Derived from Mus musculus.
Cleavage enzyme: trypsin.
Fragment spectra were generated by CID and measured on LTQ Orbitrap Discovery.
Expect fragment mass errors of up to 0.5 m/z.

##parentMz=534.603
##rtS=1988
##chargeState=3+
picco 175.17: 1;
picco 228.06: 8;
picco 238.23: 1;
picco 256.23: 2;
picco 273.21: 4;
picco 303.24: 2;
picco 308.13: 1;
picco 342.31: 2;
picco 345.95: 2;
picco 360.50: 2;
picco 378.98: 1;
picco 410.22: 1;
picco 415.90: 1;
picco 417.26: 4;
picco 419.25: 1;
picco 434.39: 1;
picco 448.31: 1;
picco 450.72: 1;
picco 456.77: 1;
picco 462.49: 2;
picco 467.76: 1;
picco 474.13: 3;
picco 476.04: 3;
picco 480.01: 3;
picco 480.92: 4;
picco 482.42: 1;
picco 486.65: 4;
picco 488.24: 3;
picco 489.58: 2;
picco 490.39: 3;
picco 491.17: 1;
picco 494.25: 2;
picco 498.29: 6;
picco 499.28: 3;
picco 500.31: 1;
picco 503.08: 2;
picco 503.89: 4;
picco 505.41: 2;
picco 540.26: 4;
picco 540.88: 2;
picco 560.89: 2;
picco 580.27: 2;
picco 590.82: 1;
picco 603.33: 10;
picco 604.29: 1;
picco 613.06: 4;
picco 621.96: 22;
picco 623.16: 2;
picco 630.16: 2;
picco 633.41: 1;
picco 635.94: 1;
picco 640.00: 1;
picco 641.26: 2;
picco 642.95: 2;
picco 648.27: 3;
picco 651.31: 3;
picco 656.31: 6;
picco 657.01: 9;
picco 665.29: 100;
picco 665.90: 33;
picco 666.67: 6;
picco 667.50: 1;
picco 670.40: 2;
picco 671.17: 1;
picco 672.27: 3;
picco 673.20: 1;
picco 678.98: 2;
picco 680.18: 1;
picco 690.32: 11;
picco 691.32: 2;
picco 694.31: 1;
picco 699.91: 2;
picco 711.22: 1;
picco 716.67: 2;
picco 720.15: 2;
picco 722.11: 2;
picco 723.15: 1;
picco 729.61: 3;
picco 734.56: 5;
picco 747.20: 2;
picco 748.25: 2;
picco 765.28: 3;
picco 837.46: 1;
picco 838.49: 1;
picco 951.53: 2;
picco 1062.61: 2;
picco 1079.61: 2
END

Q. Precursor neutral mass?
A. Mass (neutral) 1600.787 Da, computed as (m/z − 1.00728) × 3.

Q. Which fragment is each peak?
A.
- y3+, 417.26
- y4+, 603.33
- y5+, 690.32
- y9+, 1079.61
- y9++, 540.26
- y10++, 621.96
- y11++, 665.29
- y12++, 729.61
- b2+, 273.21
- b6+, 651.31
- b7+, 765.28
- y5-H2O+, 672.27
- y11-H2O++, 656.31
- y11-NH3++, 657.01
- y4+ iso1, 604.29
- y5-H2O+ iso1, 673.20
- y5+ iso1, 691.32

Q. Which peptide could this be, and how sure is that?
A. [Carbamidomethyl]-SKSYGANFSWNKR
Est. probability: 85%
Other candidates: none of these 15%

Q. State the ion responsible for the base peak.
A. The peak at m/z 665.29 is y11++: the last 11 residues (SYGANFSWNKR), charge 2+.

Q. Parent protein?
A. NADH dehydrogenase [ubiquinone] iron-sulfur protein 4, mitochondrial (Ndufs4, Q9CXZ1), residues 157 to 169.

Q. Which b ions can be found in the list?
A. b2, b6 and b7.